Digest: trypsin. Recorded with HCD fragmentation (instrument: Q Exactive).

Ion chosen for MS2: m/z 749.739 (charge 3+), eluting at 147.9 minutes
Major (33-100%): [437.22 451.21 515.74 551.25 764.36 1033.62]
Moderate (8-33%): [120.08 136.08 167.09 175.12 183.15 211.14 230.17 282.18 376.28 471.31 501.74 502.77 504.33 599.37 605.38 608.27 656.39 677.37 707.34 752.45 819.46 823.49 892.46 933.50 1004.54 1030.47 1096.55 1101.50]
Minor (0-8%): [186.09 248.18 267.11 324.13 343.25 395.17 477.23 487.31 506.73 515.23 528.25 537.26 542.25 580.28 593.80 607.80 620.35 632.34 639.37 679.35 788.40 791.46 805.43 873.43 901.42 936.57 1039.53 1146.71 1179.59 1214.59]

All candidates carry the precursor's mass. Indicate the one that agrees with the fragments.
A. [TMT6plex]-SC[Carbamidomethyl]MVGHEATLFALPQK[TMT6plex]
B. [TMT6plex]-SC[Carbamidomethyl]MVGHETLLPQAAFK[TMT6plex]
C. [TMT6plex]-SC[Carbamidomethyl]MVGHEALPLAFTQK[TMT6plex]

C. Matched b and y ions per candidate: 13 for A, 10 for B and 20 for C.

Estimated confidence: 99%
Peak identities: F immonium (120.08), int. LP-CO (183.15), int. LP (211.14), cleaved tag (230.17), int. HE (267.11), int. ALP (282.18), int. GHE (324.13), y1 (376.28), int. GHEA (395.17), b6^2 (451.21), b2 (477.23), y2-NH3 (487.31), y2 (504.33), b7-H2O^2 (506.73), b7^2 (515.74), b8-H2O^2 (542.25), b8^2 (551.25), a3 (580.28), y3 (605.38), b9^2 (607.80), b3 (608.27), a4 (679.35), b4 (707.34), y4 (752.45), b5 (764.36), y5 (823.49), a6 (873.43), b6 (901.42), y6 (936.57), b7 (1030.47), y7 (1033.62), b8 (1101.50), y8 (1146.71), b9 (1214.59)